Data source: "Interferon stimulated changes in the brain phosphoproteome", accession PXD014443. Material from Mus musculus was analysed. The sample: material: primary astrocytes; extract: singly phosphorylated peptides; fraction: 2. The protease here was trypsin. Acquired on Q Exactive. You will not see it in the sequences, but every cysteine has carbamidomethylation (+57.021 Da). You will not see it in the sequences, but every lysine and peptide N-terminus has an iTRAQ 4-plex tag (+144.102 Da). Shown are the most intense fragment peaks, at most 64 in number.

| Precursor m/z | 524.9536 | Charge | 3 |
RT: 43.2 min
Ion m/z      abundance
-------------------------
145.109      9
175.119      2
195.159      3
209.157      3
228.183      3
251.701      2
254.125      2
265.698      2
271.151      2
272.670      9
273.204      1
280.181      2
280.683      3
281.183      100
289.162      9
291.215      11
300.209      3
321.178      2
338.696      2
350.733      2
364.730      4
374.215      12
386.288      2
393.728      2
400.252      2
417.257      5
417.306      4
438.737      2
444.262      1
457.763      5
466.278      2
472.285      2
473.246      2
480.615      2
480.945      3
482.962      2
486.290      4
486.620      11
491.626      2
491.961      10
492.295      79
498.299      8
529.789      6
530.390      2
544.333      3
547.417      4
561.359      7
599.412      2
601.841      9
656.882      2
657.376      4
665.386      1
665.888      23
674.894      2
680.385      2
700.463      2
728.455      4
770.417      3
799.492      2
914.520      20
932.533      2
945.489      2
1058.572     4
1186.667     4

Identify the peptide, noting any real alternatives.
KLS(ph)EADNRK
Probability: 99%

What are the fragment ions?
145.109 -> whole tag | 209.157 -> b(1)(2+) | 265.698 -> b(2)(2+) | 271.151 -> int(NR) | 272.670 -> y(3)-NH3(2+) | 273.204 -> y(1)-H2O | 281.183 -> y(3)(2+) | 291.215 -> y(1) | 300.209 -> b(3)-H3PO4(2+) | 338.696 -> y(4)(2+) | 364.730 -> b(4)-H3PO4(2+) | 374.215 -> y(5)(2+) | 400.252 -> b(5)-H3PO4(2+) | 417.306 -> b(1) | 438.737 -> y(6)(2+) | 457.763 -> b(6)-H3PO4(2+) | 473.246 -> y(7)-H3PO4(2+) | 492.295 -> prec-H3PO4(3+) | 529.789 -> y(8)-H3PO4(2+) | 530.390 -> b(2) | 544.333 -> y(3)-NH3 | 561.359 -> y(3) | 599.412 -> b(3)-H3PO4 | 728.455 -> b(4)-H3PO4 | 799.492 -> b(5)-H3PO4 | 914.520 -> b(6)-H3PO4 | 945.489 -> y(7)-H3PO4 | 1058.572 -> y(8)-H3PO4